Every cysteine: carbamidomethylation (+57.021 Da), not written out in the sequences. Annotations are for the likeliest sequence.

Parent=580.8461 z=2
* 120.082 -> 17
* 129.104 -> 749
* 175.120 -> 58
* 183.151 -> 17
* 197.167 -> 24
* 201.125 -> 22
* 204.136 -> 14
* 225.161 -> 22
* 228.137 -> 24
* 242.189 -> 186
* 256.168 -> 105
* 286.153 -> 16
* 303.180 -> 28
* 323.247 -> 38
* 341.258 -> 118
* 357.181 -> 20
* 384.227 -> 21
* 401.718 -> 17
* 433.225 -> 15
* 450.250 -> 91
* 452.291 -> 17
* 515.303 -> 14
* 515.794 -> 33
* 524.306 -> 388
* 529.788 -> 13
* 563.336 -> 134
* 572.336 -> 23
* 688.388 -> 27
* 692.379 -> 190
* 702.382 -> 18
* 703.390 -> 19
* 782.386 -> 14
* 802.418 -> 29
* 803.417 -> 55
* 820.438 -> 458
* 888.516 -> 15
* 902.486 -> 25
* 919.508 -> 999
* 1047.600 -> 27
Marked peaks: 175.120 y1, 303.180 y2, 450.250 y3, 563.336 y4, 692.379 y5, 820.438 y6, 919.508 y7, 1047.600 y8, 524.306 y8++, 242.189 b2, 341.258 b3, 286.153 y2-NH3, 433.225 y3-NH3, 803.417 y6-NH3, 401.718 y6-H2O++, 902.486 y7-NH3, 515.303 y8-H2O++, 515.794 y8-NH3++, 225.161 b2-NH3, 323.247 b3-H2O, 452.291 b4-NH3, 572.336 parent-NH3++, 228.137 internal VQ, 357.181 internal VQE, 120.082 immonium F
Likeliest peptide: IKVQELFQR, 0.99
Mass error: +5.4 ppm | Protein match: Fc receptor-like protein 2 (FCRL2, Q96LA5)

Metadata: Sample: Homo sapiens. Cleaved with trypsin. For these spectra the fragmentation method was HCD.